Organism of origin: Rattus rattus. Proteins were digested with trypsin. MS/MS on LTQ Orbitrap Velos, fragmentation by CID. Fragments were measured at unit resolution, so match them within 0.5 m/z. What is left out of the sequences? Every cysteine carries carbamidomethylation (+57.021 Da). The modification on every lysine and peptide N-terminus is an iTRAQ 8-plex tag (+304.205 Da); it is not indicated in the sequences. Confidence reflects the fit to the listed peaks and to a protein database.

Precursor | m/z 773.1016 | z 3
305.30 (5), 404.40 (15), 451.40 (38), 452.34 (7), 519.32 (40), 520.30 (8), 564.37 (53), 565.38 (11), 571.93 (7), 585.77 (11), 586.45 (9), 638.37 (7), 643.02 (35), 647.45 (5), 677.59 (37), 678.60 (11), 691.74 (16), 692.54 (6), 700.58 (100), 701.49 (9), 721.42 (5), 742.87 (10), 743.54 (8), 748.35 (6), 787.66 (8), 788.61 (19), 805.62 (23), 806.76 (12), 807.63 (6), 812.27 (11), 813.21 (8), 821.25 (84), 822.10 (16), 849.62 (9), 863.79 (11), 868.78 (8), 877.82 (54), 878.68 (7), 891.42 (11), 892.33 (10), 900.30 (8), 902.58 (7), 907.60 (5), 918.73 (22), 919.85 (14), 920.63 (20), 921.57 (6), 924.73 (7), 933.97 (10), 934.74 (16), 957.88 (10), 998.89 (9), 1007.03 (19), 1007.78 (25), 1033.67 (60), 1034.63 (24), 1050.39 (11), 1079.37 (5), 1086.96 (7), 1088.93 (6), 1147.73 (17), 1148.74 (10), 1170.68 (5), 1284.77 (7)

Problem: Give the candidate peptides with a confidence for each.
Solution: VDQDSALHNDLQILK
Certainty: very strong, 99%

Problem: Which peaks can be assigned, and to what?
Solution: b1 = 404.40, y1 = 451.40, y1 13C = 452.34, b2 = 519.32, b2 13C = 520.30, y2 = 564.37, y2 13C = 565.38, b8^2 = 585.77, b9^2 or y8^2 = 643.02, b3 = 647.45, y3 = 677.59, y3 13C = 678.60, b10^2 = 700.58, y4-H2O = 787.66, y4-NH3 = 788.61, y4 = 805.62, y4 13C = 806.76, b12^2 = 821.25, b5 = 849.62, b13^2 = 877.82, y13^2 = 900.30, b6-H2O = 902.58, y5 = 918.73, y5 13C = 919.85, b6 = 920.63, b6 13C = 921.57, b14^2 = 933.97, y14^2 = 957.88, b7 or y6 = 1033.67, y7 = 1147.73, y7 13C = 1148.74, b8 = 1170.68

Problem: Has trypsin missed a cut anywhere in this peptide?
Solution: No missed cleavages.

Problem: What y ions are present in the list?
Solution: y1, y2, y3, y4, y5, y7, y13 and y14.

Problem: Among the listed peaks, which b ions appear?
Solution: b1, b2, b3, b5, b6, b8, b10, b12, b13 and b14.